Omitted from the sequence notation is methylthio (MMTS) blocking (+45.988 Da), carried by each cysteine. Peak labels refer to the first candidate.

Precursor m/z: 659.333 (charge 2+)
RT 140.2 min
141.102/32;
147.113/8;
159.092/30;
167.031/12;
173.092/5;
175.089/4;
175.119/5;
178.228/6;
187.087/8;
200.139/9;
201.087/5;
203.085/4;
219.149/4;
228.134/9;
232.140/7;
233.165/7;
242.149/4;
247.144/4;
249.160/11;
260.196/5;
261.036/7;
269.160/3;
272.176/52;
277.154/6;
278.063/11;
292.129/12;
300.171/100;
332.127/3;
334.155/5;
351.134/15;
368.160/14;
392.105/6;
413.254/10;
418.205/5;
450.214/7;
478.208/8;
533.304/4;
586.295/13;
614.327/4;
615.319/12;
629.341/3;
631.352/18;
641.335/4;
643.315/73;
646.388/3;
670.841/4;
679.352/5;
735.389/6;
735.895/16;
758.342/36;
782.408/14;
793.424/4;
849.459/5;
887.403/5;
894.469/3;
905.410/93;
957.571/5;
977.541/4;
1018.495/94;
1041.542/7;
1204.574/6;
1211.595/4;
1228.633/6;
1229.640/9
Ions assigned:
175.119 y(1)
232.140 y(2)
418.205 y(4)
586.295 y(6)
643.315 y(7)
758.342 y(8)
905.410 y(9)
1018.495 y(10)
1204.574 y(11)
300.171 b(2)
413.254 b(3)
887.403 y(9)-H2O
272.176 a(2)
159.092 imm W
Peptide call: IWIFDGPAGEGR (confidence 0.99)
Chemical formula: C61H88N16O17; Calculated mass: 1316.6513 Da; Matched intensity: 59%; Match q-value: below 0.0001; Protein match: WD repeat domain 36 (Wdr36, Q3TAQ9); Position in protein: 306-317; Observed mass: 1316.651 Da; Residues the ladder does not order: P7-A8, G9-E10

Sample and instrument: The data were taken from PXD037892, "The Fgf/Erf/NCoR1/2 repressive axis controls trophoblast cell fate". Species sampled: Mus musculus. Sample details: strain: TSGFP trophoblast stem cell line; material: trophoblast stem cells; genotype: Tbl1x-3xFlag overexpression; treatment: PD0325901; dose: 3 µM; extract: anti-FLAG co-immunoprecipitation of nuclear extract, on-bead digest; method: Orbitrap Fusion Lumos. Proteins were proteolysed with trypsin. Fragmentation mode: HCD.